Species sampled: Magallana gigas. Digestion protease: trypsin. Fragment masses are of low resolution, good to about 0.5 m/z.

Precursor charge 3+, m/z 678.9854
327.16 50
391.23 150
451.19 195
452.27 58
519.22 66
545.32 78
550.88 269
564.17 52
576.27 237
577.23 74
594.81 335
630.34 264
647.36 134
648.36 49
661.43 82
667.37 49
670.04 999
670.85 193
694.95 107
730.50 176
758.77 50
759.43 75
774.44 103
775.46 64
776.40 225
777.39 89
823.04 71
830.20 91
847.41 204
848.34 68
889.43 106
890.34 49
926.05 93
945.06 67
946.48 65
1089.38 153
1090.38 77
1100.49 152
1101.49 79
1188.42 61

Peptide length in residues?
Its length is 19 residues.

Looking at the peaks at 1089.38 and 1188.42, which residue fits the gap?
The match is valine (V): gap 99.04, residue mass 99.07.

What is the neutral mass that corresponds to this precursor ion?
(m/z − 1.00728) × 3 = 2033.934 Da.

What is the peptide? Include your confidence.
AITQGDEDMQVAEAGQPFK
Confidence in the match: 99%

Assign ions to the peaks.
391.23: y3, 519.22: y4, 576.27: y5, 647.36: y6, 776.40: y7, 847.41: y8, 946.48: y9, 926.05: y17++, 830.20: b8, 1089.38: b10, 545.32: b10++, 1188.42: b11, 594.81: b11++, 694.95: b13++, 730.50: b14++, 758.77: b15++, 823.04: b16++, 945.06: b18++, 630.34: b12++ or y6-NH3, 577.23: y5 iso1, 648.36: y6 iso1, 777.39: y7 iso1, 848.34: y8 iso1, 1090.38: b10 iso1

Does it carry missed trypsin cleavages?
No missed sites.

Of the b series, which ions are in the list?
b8, b10, b11, b13, b14, b15, b16 and b18.

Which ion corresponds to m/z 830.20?
The annotation at m/z 830.20 is b8, which stands for the first 8 residues (AITQGDED), charge 1+.

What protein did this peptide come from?
Heat shock protein beta-1 (CGI_10017582, K1R1K6), residues 144 to 162 (not unique: other genes encoding it, 2).